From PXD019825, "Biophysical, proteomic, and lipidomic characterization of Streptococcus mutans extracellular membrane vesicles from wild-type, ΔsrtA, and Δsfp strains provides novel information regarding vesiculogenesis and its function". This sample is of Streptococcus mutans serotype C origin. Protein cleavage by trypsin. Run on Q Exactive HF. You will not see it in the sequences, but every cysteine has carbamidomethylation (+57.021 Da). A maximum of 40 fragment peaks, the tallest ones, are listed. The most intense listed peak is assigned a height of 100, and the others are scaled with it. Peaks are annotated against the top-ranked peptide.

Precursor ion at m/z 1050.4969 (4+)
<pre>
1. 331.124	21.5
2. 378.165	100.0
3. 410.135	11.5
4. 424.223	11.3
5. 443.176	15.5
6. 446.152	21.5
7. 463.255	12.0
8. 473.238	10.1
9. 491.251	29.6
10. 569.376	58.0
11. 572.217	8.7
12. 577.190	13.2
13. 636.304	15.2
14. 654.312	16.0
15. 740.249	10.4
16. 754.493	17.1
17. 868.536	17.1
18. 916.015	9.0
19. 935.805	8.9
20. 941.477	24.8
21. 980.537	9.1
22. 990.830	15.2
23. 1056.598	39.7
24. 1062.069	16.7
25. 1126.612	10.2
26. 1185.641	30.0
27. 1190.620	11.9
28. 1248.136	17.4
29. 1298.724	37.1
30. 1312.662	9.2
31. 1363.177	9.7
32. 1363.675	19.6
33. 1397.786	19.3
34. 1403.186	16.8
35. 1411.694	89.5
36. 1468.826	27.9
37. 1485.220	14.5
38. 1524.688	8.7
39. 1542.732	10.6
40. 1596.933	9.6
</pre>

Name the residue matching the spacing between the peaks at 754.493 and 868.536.
Subtraction gives 114.043, which matches the residue mass of asparagine (N) (114.043).

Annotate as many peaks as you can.
ion	m/z
y(5)	569.376
y(7)	754.493
y(8)	868.536
y(10)	1056.598
y(11)	1185.641
y(12)	1298.724
y(13)	1397.786
y(14)	1468.826
y(15)	1596.933
y(17)^2	916.015
y(18)^2	980.537
y(19)^2	1062.069
y(21)^2	1190.620
y(22)^2	1248.136
y(23)^2	1312.662
y(24)^2	1363.177
y(25)^2	1411.694
y(25)^3	941.477
b(3)	378.165
b(4)	491.251
b(5)	654.312
y(25)-NH3^2	1403.186
b(4)-H2O	473.238
b(5)-H2O	636.304
a(4)	463.255
internal DSQ	331.124
internal YMD	410.135
internal FLY	424.223
internal PTED	443.176
internal DSQD	446.152
internal PTEDE	572.217
y(24)^2+i	1363.675

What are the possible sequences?
  TEFLYMDSQDFPTEDEQYEAYKAVLEGMNGKPVVVR	near certain, 99%